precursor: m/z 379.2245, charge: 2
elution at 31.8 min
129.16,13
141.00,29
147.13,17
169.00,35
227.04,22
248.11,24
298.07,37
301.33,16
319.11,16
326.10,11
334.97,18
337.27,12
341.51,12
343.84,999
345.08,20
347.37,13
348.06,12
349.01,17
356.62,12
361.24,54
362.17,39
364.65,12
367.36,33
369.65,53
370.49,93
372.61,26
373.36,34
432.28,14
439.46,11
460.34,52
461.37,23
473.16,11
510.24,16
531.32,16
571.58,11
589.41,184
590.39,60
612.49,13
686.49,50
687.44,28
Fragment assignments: 141.00 [a2], 169.00 [b2], 248.11 [y2], 298.07 [b3], 343.84 [y6++], 370.49 [precursor-H2O++], 460.34 [y4], 589.41 [y5], 590.39 [y5 iso1], 686.49 [y6], 687.44 [y6 iso1]
Candidate sequences:
1. APELVTK - 80%
2. APEVLTK - 10%
The evidence is split between these peptides.
Precursor neutral mass: 756.434 Da

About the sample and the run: The sample derives from Homo sapiens. The proteins had been digested by trypsin. Run on LTQ Orbitrap Velos, fragmented with CID. Fragment masses are of low resolution, good to about 0.5 m/z.